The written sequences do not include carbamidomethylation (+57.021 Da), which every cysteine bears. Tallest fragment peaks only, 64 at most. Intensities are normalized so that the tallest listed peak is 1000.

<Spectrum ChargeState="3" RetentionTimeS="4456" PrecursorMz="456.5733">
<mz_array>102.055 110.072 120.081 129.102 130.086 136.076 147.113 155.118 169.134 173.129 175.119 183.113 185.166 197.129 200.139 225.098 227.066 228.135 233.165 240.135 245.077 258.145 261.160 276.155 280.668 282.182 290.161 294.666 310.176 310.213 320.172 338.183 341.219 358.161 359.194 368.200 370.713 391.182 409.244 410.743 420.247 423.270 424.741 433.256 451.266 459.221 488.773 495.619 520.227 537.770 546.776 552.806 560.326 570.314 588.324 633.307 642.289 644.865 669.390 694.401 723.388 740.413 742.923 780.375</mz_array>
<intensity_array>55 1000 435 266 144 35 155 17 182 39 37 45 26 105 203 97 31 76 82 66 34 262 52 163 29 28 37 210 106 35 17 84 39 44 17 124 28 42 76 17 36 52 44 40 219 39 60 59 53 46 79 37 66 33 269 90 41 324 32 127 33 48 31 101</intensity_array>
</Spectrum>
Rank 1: HSLLHFLEDEK 99%
Mass error: +7.3 ppm
Intensity explained: 68%
Bond coverage: 9 of 10
Residues the ladder does not order: H1-S2
Annotated peaks:
- y1, 147.113
- y2, 276.155
- y3, 391.182
- y4, 520.227
- y5, 633.307
- y6, 780.375
- y7²⁺, 459.221
- b2, 225.098
- b3, 338.183
- b4, 451.266
- b5, 588.324
- b5²⁺, 294.666
- b6²⁺, 368.200
- b7²⁺, 424.741
- b9²⁺, 546.776
- y1-H2O, 129.102
- y1-NH3, 130.086
- y2-H2O, 258.145
- b3-H2O, 320.172
- b4-H2O, 433.256
- b5-H2O, 570.314
- b6-H2O²⁺, 359.194
- b9-H2O²⁺, 537.770
- a4, 423.270
- a5, 560.326
- internal-ED-H2O, 227.066
- internal-FL-CO, 233.165
- internal-ED, 245.077
- internal-FL, 261.160
- internal-LED, 358.161
- Imm-E, 102.055
- Imm-H, 110.072
- Imm-F, 120.081

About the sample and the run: The analysed material came from Mus musculus. Proteins were proteolysed with trypsin. The instrument was Q Exactive, and the fragmentation method was HCD.